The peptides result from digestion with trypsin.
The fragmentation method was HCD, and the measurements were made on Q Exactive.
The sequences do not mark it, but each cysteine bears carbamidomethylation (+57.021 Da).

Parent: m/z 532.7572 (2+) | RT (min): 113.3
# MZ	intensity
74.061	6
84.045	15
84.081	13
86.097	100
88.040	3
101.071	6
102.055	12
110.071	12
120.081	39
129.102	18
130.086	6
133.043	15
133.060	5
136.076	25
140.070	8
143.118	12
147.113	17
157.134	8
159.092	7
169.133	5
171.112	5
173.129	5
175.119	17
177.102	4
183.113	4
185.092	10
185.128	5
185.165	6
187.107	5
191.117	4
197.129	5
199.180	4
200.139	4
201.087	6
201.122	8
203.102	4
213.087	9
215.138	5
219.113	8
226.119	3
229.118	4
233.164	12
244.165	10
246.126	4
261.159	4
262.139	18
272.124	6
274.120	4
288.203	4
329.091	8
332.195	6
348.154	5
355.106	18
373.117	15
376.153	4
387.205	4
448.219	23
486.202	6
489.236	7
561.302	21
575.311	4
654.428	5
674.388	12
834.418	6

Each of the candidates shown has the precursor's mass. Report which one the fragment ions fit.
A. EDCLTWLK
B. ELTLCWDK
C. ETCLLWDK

It's C: ETCLLWDK.

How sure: very strong
Annotated peaks: 74.061: immonium T; 84.045: immonium E-H2O; 84.081: immonium K-NH3; 86.097: immonium L/I; 88.040: immonium D; 102.055: a1+; 129.102: y1-H2O+; 130.086: y1-NH3+; 133.043: immonium C(cam); 147.113: y1+; 159.092: immonium W; 203.102: a2+; 213.087: b2-H2O+; 262.139: y2+; 373.117: b3-H2O+; 387.205: int. CLL; 448.219: y3+; 486.202: b4-H2O+; 561.302: y4+; 674.388: y5+; 834.418: y6+